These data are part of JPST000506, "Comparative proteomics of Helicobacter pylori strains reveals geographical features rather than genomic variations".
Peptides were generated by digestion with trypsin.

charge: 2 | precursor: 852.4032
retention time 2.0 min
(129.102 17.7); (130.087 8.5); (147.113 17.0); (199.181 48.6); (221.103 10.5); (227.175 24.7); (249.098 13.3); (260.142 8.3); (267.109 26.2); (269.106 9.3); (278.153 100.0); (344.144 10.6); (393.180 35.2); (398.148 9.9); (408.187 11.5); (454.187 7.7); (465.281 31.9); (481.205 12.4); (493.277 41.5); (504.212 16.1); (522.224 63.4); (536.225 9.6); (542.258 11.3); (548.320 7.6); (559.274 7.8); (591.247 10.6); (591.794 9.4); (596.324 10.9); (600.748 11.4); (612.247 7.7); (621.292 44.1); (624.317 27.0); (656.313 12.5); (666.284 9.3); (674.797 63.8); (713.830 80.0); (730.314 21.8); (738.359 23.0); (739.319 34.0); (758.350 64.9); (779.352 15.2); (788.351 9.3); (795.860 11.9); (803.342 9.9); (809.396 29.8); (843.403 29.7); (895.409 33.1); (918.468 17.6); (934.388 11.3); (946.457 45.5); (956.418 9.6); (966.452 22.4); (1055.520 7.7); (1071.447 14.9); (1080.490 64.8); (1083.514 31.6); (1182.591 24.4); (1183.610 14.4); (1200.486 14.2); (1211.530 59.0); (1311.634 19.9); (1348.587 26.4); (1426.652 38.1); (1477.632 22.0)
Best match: IIEHMNAHHVEDMK
Probability: 0.99
Modified residues: none; Theoretical neutral mass: 1702.7919 Da; Error: -0.1 ppm; Cleavages seen: 13 of 13; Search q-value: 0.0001
Annotation: 278.153 is y2, 713.830 is b12^2, 758.350 is y6, 1080.490 is y9, 674.797 is y11^2, 522.224 is y4, 1211.530 is y10, 199.181 is a2, 946.457 is b8, 621.292 is y5, 493.277 is b4, 1426.652 is b12, 393.180 is y3, 739.319 is y12^2, 895.409 is y7, 465.281 is a4, 1083.514 is b9, 809.396 is b7, 843.403 is precursor-18^2, 624.317 is b5, 1348.587 is y11, 267.109 is internal EH, 227.175 is b2, 1182.591 is b10, 738.359 is b6, 966.452 is y8, 1477.632 is y12, 730.314 is y12-18^2, 1311.634 is b11, 129.102 is y1-18, 147.113 is y1, 504.212 is y4-18, 779.352 is b13^2, 249.098 is internal EH-18, 656.313 is b11^2, 481.205 is internal HVED, 795.860 is y13^2, 542.258 is b9^2, 596.324 is a5, 344.144 is internal VED, 398.148 is internal EHM, 591.794 is b10^2, 269.106 is internal HM, 666.284 is y11-17^2, 130.087 is y1-17, 260.142 is y2-18, 1055.520 is a9, 454.187 is internal HMNA